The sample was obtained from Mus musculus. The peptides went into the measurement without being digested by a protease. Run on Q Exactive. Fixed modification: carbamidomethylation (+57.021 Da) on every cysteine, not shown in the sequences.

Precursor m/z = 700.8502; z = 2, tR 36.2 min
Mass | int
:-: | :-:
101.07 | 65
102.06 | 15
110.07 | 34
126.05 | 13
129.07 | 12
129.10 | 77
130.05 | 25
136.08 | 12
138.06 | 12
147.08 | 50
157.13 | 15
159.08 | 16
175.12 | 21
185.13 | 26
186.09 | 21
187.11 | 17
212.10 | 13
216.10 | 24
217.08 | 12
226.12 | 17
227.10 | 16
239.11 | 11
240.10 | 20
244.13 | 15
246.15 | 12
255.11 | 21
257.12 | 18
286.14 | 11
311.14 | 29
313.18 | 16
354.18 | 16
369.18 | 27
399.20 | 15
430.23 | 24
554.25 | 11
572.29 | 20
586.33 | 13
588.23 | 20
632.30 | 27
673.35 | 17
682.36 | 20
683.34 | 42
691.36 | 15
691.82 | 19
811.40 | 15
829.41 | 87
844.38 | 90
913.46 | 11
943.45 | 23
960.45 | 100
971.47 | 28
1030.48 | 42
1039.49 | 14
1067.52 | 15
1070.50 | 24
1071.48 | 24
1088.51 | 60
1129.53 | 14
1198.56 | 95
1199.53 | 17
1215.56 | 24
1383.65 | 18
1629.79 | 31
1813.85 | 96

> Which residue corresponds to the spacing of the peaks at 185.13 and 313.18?
The match is glutamine (Q): gap 128.05, residue mass 128.06.

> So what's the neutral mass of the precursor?
1399.686 Da, the result of (m/z minus 1.00728) times 2.

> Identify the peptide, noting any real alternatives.
LAQQMENRPSVQ, 99%

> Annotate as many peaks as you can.
102.06  immonium E
129.07  y1-18
130.05  y1-17
147.08  y1
157.13  a2
185.13  b2
187.11  internal-SV
246.15  y2
257.12  internal-QQ
313.18  b3
430.23  y4
572.29  b5
586.33  y5
682.36  y6-18
683.34  y6-17
829.41  y7
960.45  y8
971.47  b8
1070.50  y9-18
1071.48  y9-17
1088.51  y9
1198.56  y10-18